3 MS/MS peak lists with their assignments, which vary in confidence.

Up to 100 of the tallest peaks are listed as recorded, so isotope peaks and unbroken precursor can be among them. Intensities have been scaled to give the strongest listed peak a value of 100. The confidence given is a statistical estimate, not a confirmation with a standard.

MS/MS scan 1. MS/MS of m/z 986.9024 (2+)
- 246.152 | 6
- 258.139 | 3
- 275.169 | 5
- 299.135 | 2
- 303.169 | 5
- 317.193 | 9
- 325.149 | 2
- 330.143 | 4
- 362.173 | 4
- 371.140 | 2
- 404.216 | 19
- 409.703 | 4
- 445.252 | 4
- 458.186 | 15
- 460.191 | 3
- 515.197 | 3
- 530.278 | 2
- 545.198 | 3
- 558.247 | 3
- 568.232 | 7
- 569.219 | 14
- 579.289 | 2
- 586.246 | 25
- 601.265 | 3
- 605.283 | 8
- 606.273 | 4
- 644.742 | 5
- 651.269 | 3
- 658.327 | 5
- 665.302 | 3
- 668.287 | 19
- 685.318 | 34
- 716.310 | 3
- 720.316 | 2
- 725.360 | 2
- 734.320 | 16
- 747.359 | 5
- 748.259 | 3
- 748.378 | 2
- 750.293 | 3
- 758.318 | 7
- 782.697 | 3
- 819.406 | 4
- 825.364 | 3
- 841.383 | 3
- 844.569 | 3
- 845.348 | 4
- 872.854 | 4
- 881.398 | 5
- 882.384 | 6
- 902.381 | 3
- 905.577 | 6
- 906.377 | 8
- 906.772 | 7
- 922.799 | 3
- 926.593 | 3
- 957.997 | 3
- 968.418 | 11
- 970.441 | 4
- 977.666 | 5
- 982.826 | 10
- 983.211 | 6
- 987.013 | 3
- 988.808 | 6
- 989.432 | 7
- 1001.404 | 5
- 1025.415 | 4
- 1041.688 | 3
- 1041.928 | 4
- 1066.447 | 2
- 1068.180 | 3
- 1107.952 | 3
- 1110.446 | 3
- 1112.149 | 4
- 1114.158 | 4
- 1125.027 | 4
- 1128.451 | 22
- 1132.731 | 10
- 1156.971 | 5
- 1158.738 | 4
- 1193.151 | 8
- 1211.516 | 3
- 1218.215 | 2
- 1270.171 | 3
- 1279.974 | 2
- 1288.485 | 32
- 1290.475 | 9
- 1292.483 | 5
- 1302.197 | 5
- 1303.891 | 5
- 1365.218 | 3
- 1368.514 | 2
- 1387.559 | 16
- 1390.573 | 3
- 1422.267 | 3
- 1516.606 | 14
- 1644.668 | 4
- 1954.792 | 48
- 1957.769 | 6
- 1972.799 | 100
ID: N[Deamidated]NVEQVC[Carbamidomethyl]C[Carbamidomethyl]SFEC[Carbamidomethyl]QAAR - 60% / NN[Deamidated]VEQVC[Carbamidomethyl]C[Carbamidomethyl]SFEC[Carbamidomethyl]QAAR - 35%
Positional isomers that this scan does not fully resolve.
Neutral mass: 1971.790 Da
Peak identities under the best match:
246.152  y2
317.193  y3
445.252  y4
458.186  b4
558.247  a5
568.232  b5-H2O
569.219  b5-NH3
586.246  b5
605.283  y5
644.742  y10^2+
668.287  b6-NH3
685.318  b6
716.310  y6-H2O
734.320  y6
758.318  y12^2+
845.348  b7
881.398  y7
968.418  y8
1110.446  y9-H2O
1128.451  y9
1288.485  y10
1368.514  b11
1387.559  y11
1644.668  y13
1972.799  precursor

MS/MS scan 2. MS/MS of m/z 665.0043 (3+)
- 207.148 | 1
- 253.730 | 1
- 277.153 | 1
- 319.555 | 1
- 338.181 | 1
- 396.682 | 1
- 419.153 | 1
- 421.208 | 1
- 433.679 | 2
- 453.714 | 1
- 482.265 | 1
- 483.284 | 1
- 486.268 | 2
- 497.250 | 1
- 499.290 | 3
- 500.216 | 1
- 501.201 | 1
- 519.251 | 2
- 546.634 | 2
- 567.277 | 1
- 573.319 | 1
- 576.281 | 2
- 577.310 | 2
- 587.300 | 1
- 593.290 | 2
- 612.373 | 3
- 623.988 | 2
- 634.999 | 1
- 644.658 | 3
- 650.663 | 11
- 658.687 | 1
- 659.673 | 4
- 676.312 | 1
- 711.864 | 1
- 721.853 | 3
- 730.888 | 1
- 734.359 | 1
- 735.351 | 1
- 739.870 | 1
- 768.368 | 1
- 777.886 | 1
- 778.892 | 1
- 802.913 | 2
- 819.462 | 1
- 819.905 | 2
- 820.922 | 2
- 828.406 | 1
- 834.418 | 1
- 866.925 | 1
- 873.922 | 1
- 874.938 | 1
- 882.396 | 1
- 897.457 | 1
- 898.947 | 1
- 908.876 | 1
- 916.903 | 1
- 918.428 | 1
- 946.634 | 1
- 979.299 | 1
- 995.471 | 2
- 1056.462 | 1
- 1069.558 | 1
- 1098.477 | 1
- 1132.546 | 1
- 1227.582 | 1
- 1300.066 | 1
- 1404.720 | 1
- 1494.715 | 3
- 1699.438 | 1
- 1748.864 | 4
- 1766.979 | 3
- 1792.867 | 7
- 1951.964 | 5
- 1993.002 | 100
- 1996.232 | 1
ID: SLHTLFGDKLC[Carbamidomethyl]AIPNLR with a calcium ion in place of two protons (+37.947 Da) (unlocalised) - 40%
Neutral mass: 1991.991 Da
Peak identities:
338.181  b3
421.208  b4-H2O
482.265  y4-NH3
499.290  y4
567.277  b10-NH3^2+
612.373  y5
777.886  y13^2+
819.905  y14-NH3^2+
828.406  y14^2+
1132.546  b10-H2O
1494.715  b13
1792.867  y15

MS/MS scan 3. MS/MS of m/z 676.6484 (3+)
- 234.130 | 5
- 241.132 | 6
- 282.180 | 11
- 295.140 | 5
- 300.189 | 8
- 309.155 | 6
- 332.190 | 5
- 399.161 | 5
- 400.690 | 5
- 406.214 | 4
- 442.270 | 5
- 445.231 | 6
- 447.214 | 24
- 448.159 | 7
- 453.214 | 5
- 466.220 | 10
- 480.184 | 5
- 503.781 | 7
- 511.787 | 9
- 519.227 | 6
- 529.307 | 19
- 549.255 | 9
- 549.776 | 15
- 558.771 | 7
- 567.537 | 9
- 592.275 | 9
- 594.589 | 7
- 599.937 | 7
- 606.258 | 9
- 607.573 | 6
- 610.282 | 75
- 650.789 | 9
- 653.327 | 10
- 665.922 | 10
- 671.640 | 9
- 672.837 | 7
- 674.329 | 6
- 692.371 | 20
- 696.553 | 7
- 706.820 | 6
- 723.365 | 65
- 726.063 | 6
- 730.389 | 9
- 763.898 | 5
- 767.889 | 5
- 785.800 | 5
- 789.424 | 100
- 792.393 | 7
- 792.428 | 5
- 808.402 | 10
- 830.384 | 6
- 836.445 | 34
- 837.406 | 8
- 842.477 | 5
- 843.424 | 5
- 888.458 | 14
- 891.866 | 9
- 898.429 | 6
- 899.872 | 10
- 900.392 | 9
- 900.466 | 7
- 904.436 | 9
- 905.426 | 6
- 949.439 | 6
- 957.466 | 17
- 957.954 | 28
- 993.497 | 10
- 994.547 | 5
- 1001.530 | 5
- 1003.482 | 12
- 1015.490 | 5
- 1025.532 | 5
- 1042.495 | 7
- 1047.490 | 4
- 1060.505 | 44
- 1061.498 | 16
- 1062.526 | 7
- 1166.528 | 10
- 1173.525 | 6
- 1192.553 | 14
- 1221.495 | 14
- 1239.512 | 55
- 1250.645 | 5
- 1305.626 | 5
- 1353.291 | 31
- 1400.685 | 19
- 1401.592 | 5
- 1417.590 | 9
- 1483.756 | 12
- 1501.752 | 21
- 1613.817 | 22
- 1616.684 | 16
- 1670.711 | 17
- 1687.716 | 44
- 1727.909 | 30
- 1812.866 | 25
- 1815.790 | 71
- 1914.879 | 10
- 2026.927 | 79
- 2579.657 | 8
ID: LVQAAQM[Oxidation]LQSDPYSVPAR with a calcium ion in place of two protons (+37.947 Da) (unlocalised) - 90%
Neutral mass: 2026.923 Da
Peak identities:
442.270  y4
529.307  y5
692.371  y6
789.424  y7
899.872  y16-NH3^2+
949.439  y17-NH3^2+
957.954  y17^2+
1221.495  b11-H2O
1239.512  b11
1417.590  y12
1616.684  y14
1670.711  y15-NH3
1687.716  y15
1815.790  y16
1914.879  y17

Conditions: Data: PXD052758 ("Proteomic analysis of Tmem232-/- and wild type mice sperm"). The sample was taken from Mus musculus. Digestion protease: trypsin. The mass spectrometer was timsTOF Pro. Processing: isotope clusters collapsed and converted to charge 1; other peaks left as measured.